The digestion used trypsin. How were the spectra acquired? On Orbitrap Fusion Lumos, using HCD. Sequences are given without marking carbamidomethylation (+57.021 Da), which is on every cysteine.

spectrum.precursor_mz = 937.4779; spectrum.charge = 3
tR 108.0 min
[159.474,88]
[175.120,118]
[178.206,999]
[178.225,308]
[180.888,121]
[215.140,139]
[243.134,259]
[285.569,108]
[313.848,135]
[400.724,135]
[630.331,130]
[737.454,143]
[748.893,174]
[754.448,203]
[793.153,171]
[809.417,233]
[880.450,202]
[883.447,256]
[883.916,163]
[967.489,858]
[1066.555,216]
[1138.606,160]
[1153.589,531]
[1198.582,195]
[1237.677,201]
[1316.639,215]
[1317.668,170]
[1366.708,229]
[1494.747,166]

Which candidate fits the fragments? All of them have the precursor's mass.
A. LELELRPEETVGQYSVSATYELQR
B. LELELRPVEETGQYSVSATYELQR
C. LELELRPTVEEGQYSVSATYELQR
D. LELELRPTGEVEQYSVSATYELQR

Chosen: D (LELELRPTGEVEQYSVSATYELQR). Matched b and y ions per candidate: 10 for A, 10 for B, 10 for C and 12 for D.

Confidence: 99%
Fragment ions:
ion	m/z
y1	175.120
a2	215.140
b2	243.134
b6	754.448
y6	809.417
y7	880.450
y8	967.489
y9	1066.555
b10	1138.606
y10	1153.589
b11	1237.677
y11	1316.639
b12	1366.708